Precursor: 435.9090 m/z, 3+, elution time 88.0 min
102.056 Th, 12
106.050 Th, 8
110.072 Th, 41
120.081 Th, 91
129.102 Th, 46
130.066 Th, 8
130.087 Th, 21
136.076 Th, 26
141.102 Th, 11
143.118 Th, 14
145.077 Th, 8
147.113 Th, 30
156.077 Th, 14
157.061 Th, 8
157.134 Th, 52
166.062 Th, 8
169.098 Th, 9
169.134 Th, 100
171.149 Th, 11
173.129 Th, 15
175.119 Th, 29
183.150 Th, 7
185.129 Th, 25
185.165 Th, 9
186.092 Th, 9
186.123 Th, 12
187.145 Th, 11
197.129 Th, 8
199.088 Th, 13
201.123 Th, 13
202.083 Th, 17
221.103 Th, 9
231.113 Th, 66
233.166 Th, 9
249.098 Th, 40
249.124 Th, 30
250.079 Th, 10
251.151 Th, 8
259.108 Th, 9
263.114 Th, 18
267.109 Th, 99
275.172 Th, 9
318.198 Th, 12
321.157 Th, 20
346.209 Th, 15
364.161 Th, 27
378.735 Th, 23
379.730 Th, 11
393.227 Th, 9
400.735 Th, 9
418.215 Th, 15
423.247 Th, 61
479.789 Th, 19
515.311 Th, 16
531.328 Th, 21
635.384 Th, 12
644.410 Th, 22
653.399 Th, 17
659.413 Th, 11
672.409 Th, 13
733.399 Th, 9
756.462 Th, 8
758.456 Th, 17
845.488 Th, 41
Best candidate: EFALSNLK[+57.0215]AGAK
ID confidence: highly likely
Chemical formula: C58H96N16O18
Matched intensity: 35%
Backbone bonds with an ion: 9 of 11
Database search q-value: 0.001
Residues whose order the peaks leave open: E1-F2, G10-A11
Assignments:
| m/z | ion |
|---|---|
| 147.113 | y(1) |
| 275.172 | y(3) |
| 346.209 | y(4) |
| 531.328 | y(5) |
| 644.410 | y(6) |
| 758.456 | y(7) |
| 379.730 | y(7)^2 |
| 845.488 | y(8) |
| 423.247 | y(8)^2 |
| 479.789 | y(9)^2 |
| 515.311 | y(10)^2 |
| 129.102 | y(1)-H2O |
| 130.087 | y(1)-NH3 |
| 201.123 | y(2)-NH3 |
| 259.108 | b(2)-H2O |
| 102.056 | a(1) |
| 249.124 | a(2) |
| 120.081 | imm(F) |

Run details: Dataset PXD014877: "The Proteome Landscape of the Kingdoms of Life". The sample: organism: Gallus gallus; fraction: high-pH fraction 7. Proteins were cut into peptides with trypsin. Run on Q Exactive, fragmented with HCD.